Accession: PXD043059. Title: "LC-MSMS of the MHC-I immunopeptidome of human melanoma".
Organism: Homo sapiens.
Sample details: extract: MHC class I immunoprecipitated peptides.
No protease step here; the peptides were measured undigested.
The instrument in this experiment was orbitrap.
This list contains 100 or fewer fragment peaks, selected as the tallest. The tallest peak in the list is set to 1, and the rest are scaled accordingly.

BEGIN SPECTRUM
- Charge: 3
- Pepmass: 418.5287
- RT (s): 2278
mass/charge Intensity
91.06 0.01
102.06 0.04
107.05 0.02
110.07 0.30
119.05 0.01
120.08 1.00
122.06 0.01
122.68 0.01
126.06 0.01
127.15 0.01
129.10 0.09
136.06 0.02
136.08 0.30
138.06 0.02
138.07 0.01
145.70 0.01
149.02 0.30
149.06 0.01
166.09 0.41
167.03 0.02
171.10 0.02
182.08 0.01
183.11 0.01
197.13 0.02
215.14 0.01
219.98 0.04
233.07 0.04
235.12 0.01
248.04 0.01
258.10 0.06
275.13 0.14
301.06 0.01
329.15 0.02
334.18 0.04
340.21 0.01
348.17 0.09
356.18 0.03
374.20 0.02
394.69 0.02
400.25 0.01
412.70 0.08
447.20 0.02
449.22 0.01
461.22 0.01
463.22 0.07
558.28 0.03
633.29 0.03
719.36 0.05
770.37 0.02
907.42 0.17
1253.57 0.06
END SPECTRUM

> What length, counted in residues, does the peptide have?
10 residues long.

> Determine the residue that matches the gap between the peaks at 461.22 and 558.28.
Subtraction gives 97.06, which matches the residue mass of proline (P) (97.05).

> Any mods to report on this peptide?
No modifications to list.

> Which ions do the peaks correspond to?
102.06: immonium E
110.07: immonium H
120.08: immonium F
136.08: immonium Y
138.07: b2++
166.09: y1
235.12: int. PH
275.13: b2
329.15: y2
348.17: b6++
356.18: b3-H2O
374.20: b3
412.70: b7++
461.22: b4
463.22: b8++
558.28: b5
907.42: b8-H2O
1253.57: precursor

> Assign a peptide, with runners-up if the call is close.
HHVSPHETYF (confident, 99%)

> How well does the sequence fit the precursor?
The m/z should be 418.5281 in theory, so the error is +1.4 ppm.